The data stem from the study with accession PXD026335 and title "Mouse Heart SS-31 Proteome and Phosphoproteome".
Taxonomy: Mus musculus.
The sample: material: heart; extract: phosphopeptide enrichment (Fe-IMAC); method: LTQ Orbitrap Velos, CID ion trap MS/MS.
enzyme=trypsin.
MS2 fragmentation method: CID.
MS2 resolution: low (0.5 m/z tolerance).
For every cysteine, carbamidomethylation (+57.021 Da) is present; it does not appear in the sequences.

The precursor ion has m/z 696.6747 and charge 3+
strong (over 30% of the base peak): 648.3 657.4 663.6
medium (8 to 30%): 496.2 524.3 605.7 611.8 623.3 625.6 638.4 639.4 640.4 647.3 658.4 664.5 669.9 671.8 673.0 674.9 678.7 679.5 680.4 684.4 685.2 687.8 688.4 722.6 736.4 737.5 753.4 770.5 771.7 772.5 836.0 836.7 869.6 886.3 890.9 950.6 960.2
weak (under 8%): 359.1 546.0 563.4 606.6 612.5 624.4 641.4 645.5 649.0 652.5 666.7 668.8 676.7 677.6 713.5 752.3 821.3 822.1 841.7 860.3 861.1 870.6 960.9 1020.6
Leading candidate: GMEEVVGHTQGPLDGSLYAK (0.99)
Elemental formula: C90H142N24O31S; Protein: Tensin-1 (Tns1, E9Q0S6); Residues: 520-539; Observed mass: 2087.002 Da; Cleavage: one end was not made by the enzyme
Matched peaks: 638.4 (y6) | 753.4 (y7 +D) | 1020.6 (y10 +GPL) | 625.6 (y12^2+ +TQ) | 722.6 (y14^2+ +GH) | 886.3 (y17^2+ +EVV) | 950.6 (y18^2+ +E) | 546.0 (b5) | 611.8 (b12^2+) | 736.4 (y7-NH3) | 684.4 (b7-H2O) | 737.5 (y7-NH3 isotope)